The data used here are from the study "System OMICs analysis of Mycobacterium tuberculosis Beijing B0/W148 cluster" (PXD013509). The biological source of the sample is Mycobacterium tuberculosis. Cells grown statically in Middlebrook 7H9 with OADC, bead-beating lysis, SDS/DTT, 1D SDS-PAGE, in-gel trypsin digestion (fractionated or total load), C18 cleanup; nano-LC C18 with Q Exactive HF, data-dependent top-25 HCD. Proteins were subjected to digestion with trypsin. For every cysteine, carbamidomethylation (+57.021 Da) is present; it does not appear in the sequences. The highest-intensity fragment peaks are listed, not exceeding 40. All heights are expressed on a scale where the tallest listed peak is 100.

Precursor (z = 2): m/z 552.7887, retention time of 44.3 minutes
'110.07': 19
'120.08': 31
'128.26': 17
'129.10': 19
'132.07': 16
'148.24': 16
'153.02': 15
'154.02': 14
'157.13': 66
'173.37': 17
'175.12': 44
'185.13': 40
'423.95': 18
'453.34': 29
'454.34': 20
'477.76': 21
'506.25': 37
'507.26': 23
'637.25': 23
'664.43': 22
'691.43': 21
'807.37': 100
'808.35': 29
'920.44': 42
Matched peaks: [(807.37, "y7"), (157.13, "a2"), (175.12, "y1"), (920.44, "y8"), (185.13, "b2"), (637.25, "y5")]
Rank 1: ALIGLDSMER
Assignment confidence: 0.90
Calculated mass: 1103.5645 Da; Intensity explained: 45%; Backbone bonds with an ion: 4 of 9; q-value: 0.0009; Organism: Mycobacterium tuberculosis; Residues whose order the peaks leave open: A1-L2, G4-L5, D6-E9